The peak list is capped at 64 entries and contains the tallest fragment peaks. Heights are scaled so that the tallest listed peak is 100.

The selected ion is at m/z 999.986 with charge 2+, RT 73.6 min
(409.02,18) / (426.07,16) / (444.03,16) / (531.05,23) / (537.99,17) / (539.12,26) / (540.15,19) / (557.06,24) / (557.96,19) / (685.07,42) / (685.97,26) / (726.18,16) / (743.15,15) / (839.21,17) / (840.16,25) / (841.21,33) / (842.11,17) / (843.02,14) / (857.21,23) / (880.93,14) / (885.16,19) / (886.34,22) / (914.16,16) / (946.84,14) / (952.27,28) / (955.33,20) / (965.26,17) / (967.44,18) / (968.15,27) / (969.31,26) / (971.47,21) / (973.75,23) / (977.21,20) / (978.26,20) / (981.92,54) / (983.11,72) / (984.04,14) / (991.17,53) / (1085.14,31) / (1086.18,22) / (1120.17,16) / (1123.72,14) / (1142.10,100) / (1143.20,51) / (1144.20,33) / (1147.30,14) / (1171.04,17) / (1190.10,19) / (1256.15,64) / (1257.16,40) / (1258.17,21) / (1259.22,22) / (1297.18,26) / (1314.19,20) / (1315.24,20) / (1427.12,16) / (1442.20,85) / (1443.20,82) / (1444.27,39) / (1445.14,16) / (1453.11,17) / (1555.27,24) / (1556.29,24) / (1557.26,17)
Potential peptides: {"TQTIIWNGPM[Oxidation]GVFEFDK": "firm, 99%"}
Elemental formula: C92H135N21O27S | Calculated mass: 1997.9557 Da | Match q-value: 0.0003 | Precursor neutral mass: 1997.957 Da | Stretches of unproven order: T1-Q2, T3-I4, P9-M10, G11-V12, F15-K17
Labelled peaks: 1142.10 y10 | 1442.20 y12 | 1443.20 y12+i | 1256.15 y11 | 1143.20 y10+i | 685.07 y5 | 1257.16 y11+i | 841.21 y7 | 1085.14 y9 | 539.12 b5-18 | 840.16 b7-17 | 1555.27 y13 | 557.06 b5 | 1556.29 y13+i | 857.21 b7 | 1086.18 y9+i | 1314.19 b12 | 1315.24 b12+i | 885.16 y15^2 | 409.02 y3 | 537.99 y4 | 839.21 b7-18 | 842.11 y7+i | 914.16 b8 | 426.07 b4-18 | 726.18 b6-17 | 444.03 b4 | 743.15 b6

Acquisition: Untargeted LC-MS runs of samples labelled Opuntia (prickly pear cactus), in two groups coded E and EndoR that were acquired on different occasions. Proteolysis: trypsin. Spectra were acquired by CID fragmentation. Fragment masses are of low resolution, good to about 0.5 m/z.